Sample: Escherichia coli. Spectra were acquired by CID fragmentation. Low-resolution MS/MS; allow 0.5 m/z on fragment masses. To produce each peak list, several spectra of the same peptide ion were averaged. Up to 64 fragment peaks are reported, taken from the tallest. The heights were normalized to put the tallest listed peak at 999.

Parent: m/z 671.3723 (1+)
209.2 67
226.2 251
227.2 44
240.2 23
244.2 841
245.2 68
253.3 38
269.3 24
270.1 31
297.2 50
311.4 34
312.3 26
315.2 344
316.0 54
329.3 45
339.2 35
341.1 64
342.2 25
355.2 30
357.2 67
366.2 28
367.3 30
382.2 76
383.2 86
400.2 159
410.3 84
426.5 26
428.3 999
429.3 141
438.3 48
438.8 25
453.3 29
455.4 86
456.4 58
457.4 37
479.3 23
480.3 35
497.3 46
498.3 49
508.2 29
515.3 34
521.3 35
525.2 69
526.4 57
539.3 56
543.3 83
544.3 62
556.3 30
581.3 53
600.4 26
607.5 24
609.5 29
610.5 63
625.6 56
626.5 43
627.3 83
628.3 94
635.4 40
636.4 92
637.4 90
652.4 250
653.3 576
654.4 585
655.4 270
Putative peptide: AGDIAPK
Reliability: firm
Lower-ranked matches: none found
Modified residues: none | Formula: C29H50N8O10 | Monoisotopic mass: 670.3650 Da | Explained intensity: 58% | Backbone bonds with an ion: 4 of 6 | Source protein: Peroxiredoxin Bcp (bcp, P0AE52) | Protein's organism: Escherichia coli
Fragment annotation:
244.2: y2
315.2: y3
428.3: y4
543.3: y5
226.2: y2-H2O
410.3: b5-H2O
400.2: a5
653.3: precursor-H2O
654.4: precursor-NH3
429.3: y4 isotope